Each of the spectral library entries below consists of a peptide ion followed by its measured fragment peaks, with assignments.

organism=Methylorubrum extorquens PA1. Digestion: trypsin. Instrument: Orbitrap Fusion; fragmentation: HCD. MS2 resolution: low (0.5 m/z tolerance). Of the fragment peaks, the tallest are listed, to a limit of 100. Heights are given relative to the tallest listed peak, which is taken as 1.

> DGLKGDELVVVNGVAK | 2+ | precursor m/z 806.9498
mass=129.13, height=0.91 y1-H2O
mass=130.11, height=0.08
mass=147.13, height=0.12 y1
mass=157.15, height=0.05
mass=159.19, height=0.05
mass=186.20, height=0.05
mass=200.20, height=0.06 y2-H2O
mass=218.20, height=0.19 y2
mass=242.16, height=0.10
mass=271.03, height=0.07
mass=286.14, height=0.07 b3
mass=299.31, height=0.05 y3-H2O
mass=314.12, height=0.05
mass=325.17, height=0.05
mass=326.20, height=0.05
mass=374.20, height=0.16 y4
mass=413.23, height=0.05
mass=414.30, height=0.08 b4
mass=415.21, height=0.09
mass=453.28, height=0.06 b5-H2O
mass=471.28, height=0.15 b5
mass=472.37, height=0.05 b5 isotope
mass=485.48, height=0.05
mass=488.20, height=0.23 y5
mass=489.14, height=0.18
mass=506.04, height=0.06
mass=513.71, height=0.08
mass=514.34, height=0.10
mass=515.12, height=0.05
mass=560.37, height=0.06
mass=563.45, height=0.07
mass=570.55, height=0.05
mass=573.01, height=0.05
mass=576.19, height=0.05
mass=577.38, height=0.14
mass=583.75, height=0.05
mass=586.37, height=0.07 b6
mass=587.33, height=0.28 y6
mass=588.27, height=0.09 y6 isotope
mass=603.54, height=0.05
mass=604.40, height=0.06
mass=621.48, height=0.09
mass=625.36, height=0.05
mass=642.36, height=0.07
mass=643.35, height=0.06
mass=648.91, height=0.13 b13++
mass=656.46, height=0.05
mass=660.09, height=0.06
mass=663.28, height=0.09
mass=664.55, height=0.95 y13++
mass=665.27, height=0.22
mass=668.01, height=0.05
mass=669.32, height=0.05
mass=675.86, height=0.06
mass=683.11, height=0.05
mass=686.48, height=0.31 y7
mass=687.50, height=0.09 y7 isotope
mass=688.65, height=0.05
mass=697.48, height=0.06 b7-H2O
mass=700.40, height=0.09
mass=711.90, height=0.05
mass=715.50, height=0.08 b7
mass=720.84, height=0.07
mass=721.63, height=0.07
mass=729.28, height=0.06
mass=740.57, height=0.07
mass=741.46, height=0.05
mass=749.63, height=0.69 y15++
mass=750.70, height=0.06
mass=755.58, height=0.06
mass=771.29, height=0.04
mass=776.58, height=0.06
mass=785.56, height=0.31 y8
mass=786.62, height=0.07 y8 isotope
mass=788.67, height=0.05
mass=789.69, height=0.13
mass=798.24, height=0.56 parent-H2O++
mass=798.98, height=0.12
mass=810.55, height=0.05
mass=828.54, height=0.14 b8
mass=898.71, height=0.13 y9
mass=899.66, height=0.06 y9 isotope
mass=927.55, height=0.22 b9
mass=928.51, height=0.06 b9 isotope
mass=946.44, height=0.05
mass=969.52, height=0.05
mass=1026.59, height=0.24 b10
mass=1027.60, height=0.22
mass=1028.73, height=0.05
mass=1125.70, height=0.14 b11
mass=1142.69, height=0.08 y11
mass=1143.70, height=0.06 y11 isotope
mass=1181.74, height=0.05 y12-H2O
mass=1182.62, height=0.07 y12-NH3
mass=1199.66, height=1.00 y12
mass=1200.66, height=0.30 y12 isotope
mass=1201.60, height=0.06
mass=1241.76, height=0.09
mass=1327.77, height=0.06 y13
mass=1328.70, height=0.08
Estimated probability: 99%

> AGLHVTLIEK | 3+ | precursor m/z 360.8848
mass=110.18, height=0.24 H immonium
mass=120.11, height=0.88
mass=121.21, height=0.19
mass=129.12, height=1.00 b2
mass=130.17, height=0.84
mass=131.11, height=0.15
mass=136.11, height=0.55
mass=143.19, height=0.23
mass=147.07, height=0.74 y1
mass=157.07, height=0.21
mass=158.05, height=0.14
mass=169.14, height=0.19
mass=173.13, height=0.15
mass=175.17, height=0.73
mass=185.22, height=0.12
mass=187.12, height=0.24
mass=197.14, height=0.14
mass=199.26, height=0.11
mass=200.23, height=0.21
mass=206.91, height=0.12
mass=209.20, height=0.25
mass=215.18, height=0.21
mass=218.24, height=0.25
mass=219.30, height=0.11
mass=223.25, height=0.16
mass=227.13, height=0.11
mass=233.11, height=0.42
mass=234.25, height=0.15
mass=237.18, height=0.29
mass=238.24, height=0.16
mass=240.12, height=0.20
mass=241.24, height=0.14
mass=243.10, height=0.14
mass=244.16, height=0.12
mass=251.16, height=0.34
mass=258.12, height=0.55
mass=258.95, height=0.16
mass=260.32, height=0.10
mass=261.19, height=0.12
mass=267.01, height=0.18
mass=271.17, height=0.11
mass=272.80, height=0.11
mass=274.33, height=0.11
mass=276.17, height=0.61 y2
mass=278.79, height=0.10
mass=284.13, height=0.14
mass=288.20, height=0.35
mass=289.14, height=0.17
mass=290.15, height=0.42 b6++
mass=296.15, height=0.25
mass=300.63, height=0.18
mass=302.09, height=0.13
mass=303.95, height=0.12
mass=308.16, height=0.53
mass=309.36, height=0.22
mass=319.12, height=0.41
mass=320.08, height=0.13
mass=322.33, height=0.20
mass=324.54, height=0.11
mass=338.28, height=0.17
mass=342.44, height=0.14
mass=343.70, height=0.18
mass=344.98, height=0.15
mass=347.09, height=0.25
mass=351.94, height=0.12 y6++
mass=353.00, height=0.19
mass=356.89, height=0.17
mass=366.00, height=0.20
mass=375.05, height=0.22
mass=379.26, height=0.19 b4
mass=383.69, height=0.13
mass=389.26, height=0.36 y3
mass=390.14, height=0.14
mass=392.12, height=0.11
mass=410.32, height=0.13
mass=420.45, height=0.23 y7++
mass=429.29, height=0.17
mass=434.19, height=0.14
mass=435.27, height=0.16
mass=437.54, height=0.10
mass=455.25, height=0.11
mass=458.37, height=0.19
mass=460.41, height=0.26
mass=467.13, height=0.11
mass=477.16, height=0.12
mass=490.23, height=0.12
mass=495.93, height=0.11
mass=500.54, height=0.10
mass=508.24, height=0.15
mass=516.32, height=0.13
mass=572.21, height=0.10
mass=573.42, height=0.22
mass=579.45, height=0.15
mass=603.37, height=0.37 y5
mass=604.43, height=0.22
mass=607.33, height=0.16
mass=621.41, height=0.17
mass=636.33, height=0.13
mass=702.48, height=0.20 y6
mass=703.61, height=0.11 y6 isotope
Estimated probability: 99%